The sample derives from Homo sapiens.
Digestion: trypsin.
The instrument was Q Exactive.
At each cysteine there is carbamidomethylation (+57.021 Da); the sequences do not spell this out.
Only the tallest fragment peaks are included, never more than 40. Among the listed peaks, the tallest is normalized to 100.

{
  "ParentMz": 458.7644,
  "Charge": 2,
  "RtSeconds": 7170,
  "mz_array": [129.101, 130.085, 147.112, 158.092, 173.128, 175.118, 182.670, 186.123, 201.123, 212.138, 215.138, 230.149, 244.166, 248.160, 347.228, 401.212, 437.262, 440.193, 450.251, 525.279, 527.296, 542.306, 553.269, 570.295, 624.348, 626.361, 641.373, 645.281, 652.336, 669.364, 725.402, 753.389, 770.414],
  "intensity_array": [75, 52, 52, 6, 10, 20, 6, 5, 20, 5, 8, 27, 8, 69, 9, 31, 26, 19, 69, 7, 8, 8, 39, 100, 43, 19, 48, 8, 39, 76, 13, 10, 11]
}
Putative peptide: [Carbamyl]-RQELVTK (prob. 90%)
Modified residues: carbamylation on the N-terminus
Share of listed intensity explained: 76%
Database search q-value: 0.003
Protein match: Dolichyl-diphosphooligosaccharide--protein glycosyltransferase subunit 1 (RPN1, P04843)
Residues whose order the peaks leave open: R1-L4
Fragment annotation: b4 at 570.295, b5 at 669.364, y1-H2O at 129.101, y2 at 248.160, precursor-NH3²⁺ at 450.251, y1-NH3 at 130.085, y1 at 147.112, a5 at 641.373, b5-NH3 at 652.336, b4-NH3 at 553.269, y2-H2O at 230.149, internal-VT at 201.123, b6 at 770.414, internal-VT-CO at 173.128, b6-NH3 at 753.389, y3 at 347.228, a4 at 542.306